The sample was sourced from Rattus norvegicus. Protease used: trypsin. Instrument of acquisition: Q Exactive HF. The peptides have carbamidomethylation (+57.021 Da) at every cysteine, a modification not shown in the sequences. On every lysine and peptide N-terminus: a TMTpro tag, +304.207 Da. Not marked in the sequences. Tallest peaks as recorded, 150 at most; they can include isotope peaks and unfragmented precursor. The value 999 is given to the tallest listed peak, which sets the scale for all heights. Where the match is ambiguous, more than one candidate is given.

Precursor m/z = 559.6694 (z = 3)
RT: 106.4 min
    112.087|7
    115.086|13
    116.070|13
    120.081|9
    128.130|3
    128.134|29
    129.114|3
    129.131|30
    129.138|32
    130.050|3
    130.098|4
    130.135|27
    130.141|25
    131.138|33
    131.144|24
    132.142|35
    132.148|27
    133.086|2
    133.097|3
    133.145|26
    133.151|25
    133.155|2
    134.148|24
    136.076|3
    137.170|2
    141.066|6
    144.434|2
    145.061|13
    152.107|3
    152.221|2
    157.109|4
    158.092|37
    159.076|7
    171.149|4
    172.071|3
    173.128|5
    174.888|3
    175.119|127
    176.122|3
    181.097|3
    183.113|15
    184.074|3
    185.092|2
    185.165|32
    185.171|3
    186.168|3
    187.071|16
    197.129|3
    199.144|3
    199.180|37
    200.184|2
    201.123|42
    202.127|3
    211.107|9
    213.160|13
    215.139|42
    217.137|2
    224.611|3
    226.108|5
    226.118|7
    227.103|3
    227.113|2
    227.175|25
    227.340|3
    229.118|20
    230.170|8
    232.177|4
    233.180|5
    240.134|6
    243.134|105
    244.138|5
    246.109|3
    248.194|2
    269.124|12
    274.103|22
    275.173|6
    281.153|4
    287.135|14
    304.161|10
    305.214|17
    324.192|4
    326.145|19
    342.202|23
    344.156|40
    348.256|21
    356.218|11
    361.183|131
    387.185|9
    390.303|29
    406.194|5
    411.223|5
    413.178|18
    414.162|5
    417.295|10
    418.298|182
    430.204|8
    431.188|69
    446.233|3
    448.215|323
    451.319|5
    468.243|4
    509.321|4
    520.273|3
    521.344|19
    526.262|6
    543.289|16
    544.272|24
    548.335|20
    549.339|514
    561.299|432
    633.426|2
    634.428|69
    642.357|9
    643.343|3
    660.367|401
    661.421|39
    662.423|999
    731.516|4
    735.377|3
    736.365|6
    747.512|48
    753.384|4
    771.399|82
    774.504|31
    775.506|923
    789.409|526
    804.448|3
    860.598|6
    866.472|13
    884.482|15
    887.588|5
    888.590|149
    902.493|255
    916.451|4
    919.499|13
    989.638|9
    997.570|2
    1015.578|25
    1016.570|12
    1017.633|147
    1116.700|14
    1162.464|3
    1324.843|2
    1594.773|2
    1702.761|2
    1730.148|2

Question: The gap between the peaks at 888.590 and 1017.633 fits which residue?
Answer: gap=129.043; residue=glutamate (E); residue mass=129.043

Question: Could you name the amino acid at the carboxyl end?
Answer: Arginine [R].

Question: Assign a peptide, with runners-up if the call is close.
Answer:
* LMLLLEVISGER [99%]

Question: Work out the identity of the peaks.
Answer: 112.087 -> imm(R-NH3) | 128.130 -> reporter ion | 128.134 -> reporter ion | 129.114 -> imm(R) | 129.131 -> reporter ion | 129.138 -> reporter ion | 130.135 -> reporter ion | 130.141 -> reporter ion | 131.138 -> reporter ion | 131.144 -> reporter ion | 132.142 -> reporter ion | 132.148 -> reporter ion | 133.145 -> reporter ion | 133.151 -> reporter ion | 133.155 -> reporter ion | 134.148 -> reporter ion | 145.061 -> int. SG | 157.109 -> y1-H2O | 158.092 -> y1-NH3 | 159.076 -> int. GE-CO | 173.128 -> int. IS-CO | 175.119 -> y1 | 176.122 -> y1 M+1 | 181.097 -> y3++ | 183.113 -> int. IS-H2O | 185.165 -> int. VI-CO | 186.168 -> int. VI-CO M+1 | 187.071 -> int. GE | 199.180 -> int. LL-CO | 200.184 -> int. LL-CO M+1 | 201.123 -> int. IS | 202.127 -> int. IS M+1 | 211.107 -> int. EV-H2O | 213.160 -> int. VI | 215.139 -> int. LE-CO | 224.611 -> y4++ | 227.175 -> int. LL | 229.118 -> int. EV | 243.134 -> int. LE | 244.138 -> int. LE M+1 | 274.103 -> int. SGE | 281.153 -> y5++ | 287.135 -> y2-NH3 | 304.161 -> y2 | 305.214 -> cleaved tag | 324.192 -> int. LEV-H2O | 342.202 -> int. LEV | 344.156 -> y3-NH3 | 356.218 -> int. LLE | 361.183 -> y3 | 387.185 -> int. ISGE | 390.303 -> a1 | 418.298 -> b1 | 430.204 -> y4-H2O | 431.188 -> y4-NH3 | 448.215 -> y4 | 521.344 -> a2 | 543.289 -> y5-H2O | 544.272 -> y5-NH3 | 549.339 -> b2 | 561.299 -> y5 | 634.428 -> a3 | 642.357 -> y6-H2O | 643.343 -> y6-NH3 | 660.367 -> y6 | 662.423 -> b3 | 747.512 -> a4 | 771.399 -> y7-H2O | 775.506 -> b4 | 789.409 -> y7 | 860.598 -> a5 | 884.482 -> y8-H2O | 888.590 -> b5 | 902.493 -> y8 | 989.638 -> a6 | 997.570 -> y9-H2O | 1015.578 -> y9 | 1017.633 -> b6 | 1116.700 -> b7